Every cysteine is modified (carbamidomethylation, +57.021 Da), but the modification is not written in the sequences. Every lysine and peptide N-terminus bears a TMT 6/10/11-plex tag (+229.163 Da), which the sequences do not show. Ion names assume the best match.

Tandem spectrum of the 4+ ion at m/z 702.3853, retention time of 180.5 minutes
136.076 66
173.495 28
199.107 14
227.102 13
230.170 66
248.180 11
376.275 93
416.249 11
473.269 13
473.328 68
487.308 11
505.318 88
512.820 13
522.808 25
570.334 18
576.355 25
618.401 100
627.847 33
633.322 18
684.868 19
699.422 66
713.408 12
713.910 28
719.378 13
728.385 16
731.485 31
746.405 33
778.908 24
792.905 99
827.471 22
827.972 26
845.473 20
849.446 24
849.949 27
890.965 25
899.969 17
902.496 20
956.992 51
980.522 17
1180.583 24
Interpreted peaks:
376.275	y1 +K
505.318	y2 +E
618.401	y3 +L
731.485	y4 +I
746.405	y16 3+
416.249	b1 +W
473.269	b2 +G
512.820	b5 2+ +PPK
627.847	b7 2+ +DD
684.868	b9 2+ +GG
728.385	b10 2+ +S
792.905	b11 2+ +E
849.446	b12 2+ +I
899.969	b13 2+ +T
956.992	b14 2+ +N
487.308	y2-H2O
719.378	b10-H2O 2+
890.965	b13-H2O 2+
136.076	imm(Y)
230.170	intact tag
849.949	b12 2+ M+1
Likeliest peptide: WGPPKDDGGSEITNYILEK
P(correct): 99%
Precursor mass error: -1.3 ppm
Explained intensity: 64%

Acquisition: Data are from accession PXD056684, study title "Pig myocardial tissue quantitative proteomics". The sample derives from Sus scrofa domesticus. Recorded for this sample: strain: Large White; material: myocardial tissue. The digestion used trypsin. These are HCD spectra acquired on Orbitrap Fusion.